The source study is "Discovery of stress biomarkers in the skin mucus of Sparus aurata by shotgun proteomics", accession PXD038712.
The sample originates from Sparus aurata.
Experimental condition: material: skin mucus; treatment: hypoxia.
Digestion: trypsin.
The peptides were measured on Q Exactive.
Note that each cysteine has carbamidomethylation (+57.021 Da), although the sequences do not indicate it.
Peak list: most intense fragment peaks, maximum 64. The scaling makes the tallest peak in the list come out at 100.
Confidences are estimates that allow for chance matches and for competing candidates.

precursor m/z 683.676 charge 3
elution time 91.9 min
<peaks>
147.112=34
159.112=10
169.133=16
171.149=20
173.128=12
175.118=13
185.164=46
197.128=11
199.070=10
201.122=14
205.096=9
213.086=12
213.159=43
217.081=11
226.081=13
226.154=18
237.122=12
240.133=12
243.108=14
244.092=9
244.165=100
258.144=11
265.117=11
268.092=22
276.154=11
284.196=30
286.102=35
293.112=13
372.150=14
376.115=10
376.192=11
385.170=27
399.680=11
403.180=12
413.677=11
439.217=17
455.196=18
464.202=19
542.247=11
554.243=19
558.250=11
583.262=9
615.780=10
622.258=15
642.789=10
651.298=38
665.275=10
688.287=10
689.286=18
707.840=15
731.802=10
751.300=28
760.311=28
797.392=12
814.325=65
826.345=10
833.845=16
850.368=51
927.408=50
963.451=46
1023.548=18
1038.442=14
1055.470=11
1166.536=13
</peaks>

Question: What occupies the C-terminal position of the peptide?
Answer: It is lysine (K).

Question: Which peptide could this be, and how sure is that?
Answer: KQGEDMHTVGFAIYEVPK [0.99]

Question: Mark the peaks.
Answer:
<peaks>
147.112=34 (y1)
159.112=10 (?)
169.133=16 (?)
171.149=20 (?)
173.128=12 (?)
175.118=13 (?)
185.164=46 (?)
197.128=11 (?)
199.070=10 (?)
201.122=14 (?)
205.096=9 (?)
213.086=12 (?)
213.159=43 (?)
217.081=11 (?)
226.081=13 (?)
226.154=18 (y2-H2O)
237.122=12 (?)
240.133=12 (b2-NH3)
243.108=14 (?)
244.092=9 (?)
244.165=100 (y2)
258.144=11 (internal-TVG)
265.117=11 (?)
268.092=22 (?)
276.154=11 (?)
284.196=30 (?)
286.102=35 (?)
293.112=13 (?)
372.150=14 (?)
376.115=10 (internal-EDM)
376.192=11 (?)
385.170=27 (?)
399.680=11 (?)
403.180=12 (?)
413.677=11 (b7++)
439.217=17 (?)
455.196=18 (b8-H2O++)
464.202=19 (b8++)
542.247=11 (b10++)
554.243=19 (?)
558.250=11 (b5)
583.262=9 (?)
615.780=10 (b11++)
622.258=15 (?)
642.789=10 (b12-NH3++)
651.298=38 (b12++)
665.275=10 (?)
688.287=10 (?)
689.286=18 (b6)
707.840=15 (b13++)
731.802=10 (?)
751.300=28 (?)
760.311=28 (?)
797.392=12 (?)
814.325=65 (?)
826.345=10 (b7)
833.845=16 (?)
850.368=51 (?)
927.408=50 (?)
963.451=46 (?)
1023.548=18 (y9)
1038.442=14 (?)
1055.470=11 (?)
1166.536=13 (?)
</peaks>
Apparently also in the isolation window: VLAVNQENEQLMEDYEK, charge 3, m/z 684.66; its peaks: 213.159 is b2, 276.154 is y2, 284.196 is b3, 439.217 is y3, 554.243 is y4, 814.325 is y6, 927.408 is y7, 1055.470 is y8